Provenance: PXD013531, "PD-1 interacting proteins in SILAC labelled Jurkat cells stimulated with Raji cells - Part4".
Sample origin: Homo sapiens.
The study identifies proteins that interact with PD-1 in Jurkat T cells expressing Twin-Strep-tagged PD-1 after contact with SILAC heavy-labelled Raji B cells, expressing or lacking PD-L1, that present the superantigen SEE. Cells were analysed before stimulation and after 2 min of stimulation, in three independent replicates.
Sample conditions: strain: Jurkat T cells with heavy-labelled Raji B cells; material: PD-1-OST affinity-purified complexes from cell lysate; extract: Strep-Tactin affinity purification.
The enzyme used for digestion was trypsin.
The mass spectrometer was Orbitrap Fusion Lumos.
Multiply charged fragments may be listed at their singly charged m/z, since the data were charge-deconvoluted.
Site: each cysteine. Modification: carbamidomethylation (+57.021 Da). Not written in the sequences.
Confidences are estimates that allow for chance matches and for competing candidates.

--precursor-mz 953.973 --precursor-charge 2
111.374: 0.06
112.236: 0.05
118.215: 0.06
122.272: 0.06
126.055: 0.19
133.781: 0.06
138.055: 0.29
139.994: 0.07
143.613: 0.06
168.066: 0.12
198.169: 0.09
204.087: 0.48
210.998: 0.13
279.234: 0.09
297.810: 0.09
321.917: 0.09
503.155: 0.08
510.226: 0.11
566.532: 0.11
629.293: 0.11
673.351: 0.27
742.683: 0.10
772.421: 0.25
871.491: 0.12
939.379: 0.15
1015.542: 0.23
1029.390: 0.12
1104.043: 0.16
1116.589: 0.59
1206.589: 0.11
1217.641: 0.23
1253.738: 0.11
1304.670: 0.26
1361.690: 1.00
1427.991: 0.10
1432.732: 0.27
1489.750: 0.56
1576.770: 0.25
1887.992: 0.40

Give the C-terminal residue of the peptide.
That is arginine (R).

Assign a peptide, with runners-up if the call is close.
1) SAATSGAGSTTSGVVSGSLGSR[Label:13C(6)15N(4)] 99%

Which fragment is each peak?
1361.690 = y15, 1116.589 = y12, 1489.750 = y17, 673.351 = y7, 1432.732 = y16, 1304.670 = y14, 772.421 = y8, 1576.770 = y18, 1217.641 = y13, 1015.542 = y11, 871.491 = y9

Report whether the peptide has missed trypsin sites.
Count: 0.

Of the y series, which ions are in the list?
y7, y8, y9, y11, y12, y13, y14, y15, y16, y17 and y18.

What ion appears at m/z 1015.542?
The signal at m/z 1015.542 corresponds to y11, namely the last 11 residues (SGVVSGSLGSR), charge 1+.